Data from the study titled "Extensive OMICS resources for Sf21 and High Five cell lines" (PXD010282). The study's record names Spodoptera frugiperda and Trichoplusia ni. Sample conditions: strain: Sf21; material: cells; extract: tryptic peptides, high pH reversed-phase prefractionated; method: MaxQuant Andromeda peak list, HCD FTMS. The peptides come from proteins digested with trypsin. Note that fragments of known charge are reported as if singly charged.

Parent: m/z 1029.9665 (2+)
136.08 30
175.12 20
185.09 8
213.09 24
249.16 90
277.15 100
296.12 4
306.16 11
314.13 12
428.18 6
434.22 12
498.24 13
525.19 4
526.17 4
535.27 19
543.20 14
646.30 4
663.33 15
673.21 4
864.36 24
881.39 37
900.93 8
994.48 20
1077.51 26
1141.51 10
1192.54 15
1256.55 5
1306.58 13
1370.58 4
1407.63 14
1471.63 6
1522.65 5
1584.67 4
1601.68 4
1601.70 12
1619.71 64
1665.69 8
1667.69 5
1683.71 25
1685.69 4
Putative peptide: YLVPDTNDM(ox)IW(diox)QTQMR
Chance of being right: 90%
Calculated mass: 2057.9187 Da
Error: -0.1 ppm
Share of listed intensity explained: 91%
Bond coverage: 13 of 15
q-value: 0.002
Observed mass: 2057.918 Da
Matched peaks:
m/z 136.08: imm. Y
m/z 175.12: y1
m/z 185.09: internal PD-CO
m/z 213.09: internal PD
m/z 249.16: a2
m/z 277.15: b2
m/z 296.12: internal PDT-H2O
m/z 306.16: y2
m/z 314.13: internal PDT
m/z 428.18: internal PDTN
m/z 434.22: y3
m/z 535.27: y4
m/z 543.20: internal PDTND
m/z 646.30: y5-NH3
m/z 663.33: y5
m/z 864.36: y6-NH3
m/z 881.39: y6
m/z 994.48: y7
m/z 1077.51: y8-CH4SO
m/z 1141.51: y8
m/z 1192.54: y9-CH4SO
m/z 1256.55: y9
m/z 1306.58: y10-CH4SO
m/z 1370.58: y10
m/z 1407.63: y11-CH4SO
m/z 1471.63: y11
m/z 1522.65: y12-CH4SO
m/z 1619.71: y13-CH4SO
m/z 1665.69: y13-H2O
m/z 1683.71: y13